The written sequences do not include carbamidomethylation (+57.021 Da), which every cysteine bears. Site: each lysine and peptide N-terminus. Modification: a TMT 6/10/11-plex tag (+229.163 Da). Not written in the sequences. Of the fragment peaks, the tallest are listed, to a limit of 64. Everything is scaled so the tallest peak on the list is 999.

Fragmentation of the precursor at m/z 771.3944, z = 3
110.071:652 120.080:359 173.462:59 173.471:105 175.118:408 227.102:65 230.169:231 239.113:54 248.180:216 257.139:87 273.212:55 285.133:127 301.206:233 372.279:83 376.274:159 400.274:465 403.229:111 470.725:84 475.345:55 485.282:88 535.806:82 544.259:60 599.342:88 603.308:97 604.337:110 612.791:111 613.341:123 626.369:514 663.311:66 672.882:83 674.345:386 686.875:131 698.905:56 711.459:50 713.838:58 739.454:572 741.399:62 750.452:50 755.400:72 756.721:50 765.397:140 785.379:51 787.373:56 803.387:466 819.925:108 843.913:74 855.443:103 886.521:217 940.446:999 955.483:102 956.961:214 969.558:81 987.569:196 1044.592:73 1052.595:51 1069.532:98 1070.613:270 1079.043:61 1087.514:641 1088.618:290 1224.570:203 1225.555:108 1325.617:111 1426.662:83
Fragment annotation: y1 (175.12); y3 (403.23); y5 (603.31); y6 (674.35); y7 (803.39); y8 (940.45); y8(2+) (470.73); y9 (1087.51); y9(2+) (544.26); y10 (1224.57); y10(2+) (612.79); y11 (1325.62); y11(2+) (663.31); y12 (1426.66); y12(2+) (713.84); y13(2+) (787.37); y14(2+) (843.91); y16(2+) (956.96); b1 (301.21); b2 (400.27); b4 (626.37); b5 (739.45); b6 (886.52); b7 (987.57); b8 (1088.62); b9(2+) (613.34); b10(2+) (686.88); b11(2+) (755.40); b12(2+) (819.93); b13(2+) (855.44); b15(2+) (955.48); b17(2+) (1069.53); y7-H2O (785.38); b7-H2O (969.56); b8-H2O (1070.61); b9-H2O(2+) (604.34); a1 (273.21); a2 (372.28); a5 (711.46); precursor-H2O(3+) (765.40); int. PE (227.10); int. TH (239.11); int. HF-CO (257.14); int. HF (285.13); immonium H (110.07); immonium F (120.08); intact tag (230.17)
Call: AVPEIFTTHFHEAAELDR [highly likely]
Modifications: only the fixed ones
Elemental formula: C102[13C]4H159N26[15N]O31
Mass error: -8.0 ppm
Source protein: HTH La-type RNA-binding domain-containing protein (CTHT_0009940, G0S0G5)
Taxon: Chaetomium thermophilum
Precursor neutral mass: 2311.161 Da
Residues the ladder does not order: P3-E4, A14-E15, L16-D17

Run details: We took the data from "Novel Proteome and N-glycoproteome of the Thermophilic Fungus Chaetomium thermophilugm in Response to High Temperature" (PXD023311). Species: Thermochaetoides thermophila. Experimental condition: strain: CGMCC 3.17990; material: mycelium; medium: CCM medium; time: 3 days growth; temperature: 30, 50 and 55 °C mixed in one TMT set; fraction: 14. Proteins were cut into peptides with trypsin. MS instrument: Q Exactive Plus | fragmentation: HCD.